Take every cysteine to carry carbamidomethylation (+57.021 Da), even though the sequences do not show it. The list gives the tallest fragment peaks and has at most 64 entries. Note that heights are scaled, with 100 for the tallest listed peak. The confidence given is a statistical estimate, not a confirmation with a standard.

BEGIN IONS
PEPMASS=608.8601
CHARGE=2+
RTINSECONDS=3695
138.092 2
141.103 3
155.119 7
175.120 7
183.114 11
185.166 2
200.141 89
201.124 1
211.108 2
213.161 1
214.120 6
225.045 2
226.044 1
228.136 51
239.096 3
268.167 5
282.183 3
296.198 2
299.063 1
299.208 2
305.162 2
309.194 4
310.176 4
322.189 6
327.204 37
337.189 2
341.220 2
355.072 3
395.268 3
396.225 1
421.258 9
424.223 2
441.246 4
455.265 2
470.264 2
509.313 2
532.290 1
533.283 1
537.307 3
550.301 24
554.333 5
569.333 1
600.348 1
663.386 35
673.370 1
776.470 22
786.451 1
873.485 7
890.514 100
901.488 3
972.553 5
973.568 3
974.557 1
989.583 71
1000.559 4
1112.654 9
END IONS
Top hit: NLVNLIEVFR
Match confidence: likely, 70%
Runners-up: NLVNLLEVFR [long shot, 25%]
The sequence fits with Ile and with Leu.
Measured neutral mass: 1215.706 Da
Peak labels, assuming the first: y1+ (175.120) | int. LV-CO (185.166) | a2+ (200.141) | b2-NH3+ (211.108) | int. LV (213.161) | int. VN (214.120) | b2+ (228.136) | a3+ (299.208) | y2-NH3+ (305.162) | b3-H2O+ (309.194) | b3-NH3+ (310.176) | y2+ (322.189) | b3+ (327.204) | int. NLI (341.220) | y3+ (421.258) | b4-NH3+ (424.223) | b4+ (441.246) | int. NLIE (470.264) | y4-H2O+ (532.290) | b5-NH3+ (537.307) | y4+ (550.301) | b5+ (554.333) | prec-NH3++ (600.348) | y5+ (663.386) | y6+ (776.470) | y7-NH3+ (873.485) | y7+ (890.514) | y8-NH3+ (972.553) | y8+ (989.583)

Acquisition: Sample source (organism): Homo sapiens. Frag. method: HCD.